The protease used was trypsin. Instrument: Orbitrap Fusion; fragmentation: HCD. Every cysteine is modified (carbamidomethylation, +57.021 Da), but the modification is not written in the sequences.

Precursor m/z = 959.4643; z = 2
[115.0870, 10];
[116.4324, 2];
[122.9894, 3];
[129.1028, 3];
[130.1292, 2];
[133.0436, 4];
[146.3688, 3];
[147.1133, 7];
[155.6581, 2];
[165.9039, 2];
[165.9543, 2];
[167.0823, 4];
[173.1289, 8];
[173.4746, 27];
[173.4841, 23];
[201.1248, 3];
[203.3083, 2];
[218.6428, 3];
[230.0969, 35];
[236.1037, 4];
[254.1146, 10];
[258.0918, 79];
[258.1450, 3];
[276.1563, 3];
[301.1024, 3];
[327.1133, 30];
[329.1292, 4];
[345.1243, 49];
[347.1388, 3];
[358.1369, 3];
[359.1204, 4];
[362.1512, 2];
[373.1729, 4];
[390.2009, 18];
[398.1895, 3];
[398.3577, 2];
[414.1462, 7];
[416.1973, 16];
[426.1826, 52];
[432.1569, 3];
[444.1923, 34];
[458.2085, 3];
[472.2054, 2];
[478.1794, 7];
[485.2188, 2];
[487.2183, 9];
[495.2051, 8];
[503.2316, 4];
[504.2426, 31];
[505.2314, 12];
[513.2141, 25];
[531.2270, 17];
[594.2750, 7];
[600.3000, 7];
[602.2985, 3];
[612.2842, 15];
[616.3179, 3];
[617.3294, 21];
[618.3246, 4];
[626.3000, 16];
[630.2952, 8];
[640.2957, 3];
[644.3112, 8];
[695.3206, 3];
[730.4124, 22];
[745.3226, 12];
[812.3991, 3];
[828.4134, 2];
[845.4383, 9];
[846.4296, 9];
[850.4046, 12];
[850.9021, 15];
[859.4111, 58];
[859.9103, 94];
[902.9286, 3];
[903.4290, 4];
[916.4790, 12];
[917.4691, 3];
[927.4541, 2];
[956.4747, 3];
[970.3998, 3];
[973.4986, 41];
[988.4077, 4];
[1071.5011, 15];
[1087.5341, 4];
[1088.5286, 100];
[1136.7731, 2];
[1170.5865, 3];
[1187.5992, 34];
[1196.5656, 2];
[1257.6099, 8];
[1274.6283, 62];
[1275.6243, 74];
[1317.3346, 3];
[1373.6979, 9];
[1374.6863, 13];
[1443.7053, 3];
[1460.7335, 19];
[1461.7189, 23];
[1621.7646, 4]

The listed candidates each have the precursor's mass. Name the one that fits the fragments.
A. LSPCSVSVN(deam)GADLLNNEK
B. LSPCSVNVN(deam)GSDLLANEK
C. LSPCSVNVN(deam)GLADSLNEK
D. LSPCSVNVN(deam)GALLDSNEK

Result: A, LSPCSVSVN(deam)GADLLNNEK. b and y ions matched in the spectrum: 19 for A, 11 for B, 11 for C and 11 for D.

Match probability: 0.99
Marked peaks:
y1	147.1133
y2	276.1563
y3	390.2009
y4	504.2426
y5	617.3294
y6	730.4124
y7	845.4383
y8	916.4790
y9	973.4986
y10	1088.5286
y11	1187.5992
y12	1274.6283
y13	1373.6979
y14	1460.7335
y16^2	859.4111
y17^2	902.9286
b2	201.1248
b4	458.2085
b6	644.3112
y1-H2O	129.1028
y2-H2O	258.1450
y3-NH3	373.1729
y4-NH3	487.2183
y5-NH3	600.3000
y7-NH3	828.4134
y9-NH3	956.4747
y10-NH3	1071.5011
y12-NH3	1257.6099
y14-NH3	1443.7053
y16-H2O^2	850.4046
y16-NH3^2	850.9021
b6-H2O	626.3000
b8-H2O	812.3991
a2	173.1289
a6	616.3179
int. PC-CO	230.0969
int. PC	258.0918
int. SPC-H2O	327.1133
int. CSV-H2O	329.1292
int. SPC	345.1243
int. CSV	347.1388
int. NNE	358.1369
int. N(deam)GAD	359.1204
int. SPCS	432.1569
int. PCSV	444.1923
int. PCSVS	531.2270
int. PCSVSV	630.2952
imm. C(cam)	133.0436
y16^2+i	859.9103
y17^2+i	903.4290
y12+i	1275.6243